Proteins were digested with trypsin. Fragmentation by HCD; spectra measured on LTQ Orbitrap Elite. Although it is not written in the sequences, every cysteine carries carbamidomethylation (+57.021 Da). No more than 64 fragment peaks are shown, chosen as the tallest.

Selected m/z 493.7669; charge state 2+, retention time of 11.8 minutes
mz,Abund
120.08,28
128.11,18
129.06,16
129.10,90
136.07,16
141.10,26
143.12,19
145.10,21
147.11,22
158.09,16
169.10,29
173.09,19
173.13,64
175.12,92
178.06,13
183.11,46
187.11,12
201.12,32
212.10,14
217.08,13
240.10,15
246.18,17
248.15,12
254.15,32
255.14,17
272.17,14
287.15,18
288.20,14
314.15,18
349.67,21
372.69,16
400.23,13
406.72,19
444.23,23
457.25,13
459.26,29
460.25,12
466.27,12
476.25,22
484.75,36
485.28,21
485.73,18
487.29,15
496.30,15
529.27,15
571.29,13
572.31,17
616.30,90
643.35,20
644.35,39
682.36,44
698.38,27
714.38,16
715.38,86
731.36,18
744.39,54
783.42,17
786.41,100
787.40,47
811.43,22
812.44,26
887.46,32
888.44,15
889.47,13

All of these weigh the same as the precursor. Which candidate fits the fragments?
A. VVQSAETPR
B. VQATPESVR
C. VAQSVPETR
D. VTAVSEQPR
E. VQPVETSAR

Answer: D
Ion matches (b and y): 6 for A, 3 for B, 4 for C, 10 for D and 3 for E.

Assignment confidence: 99%
Peak annotations:
- y7, 786.41
- y1, 175.12
- y5, 616.30
- y6, 715.38
- a2, 173.13
- b2-H2O, 183.11
- y8, 887.46
- b3-H2O, 254.15
- b2, 201.12
- y8 2+, 444.23
- y6-NH3 2+, 349.67
- y2-NH3, 255.14
- y1-NH3, 158.09
- y4, 529.27
- y2, 272.17
- y3, 400.23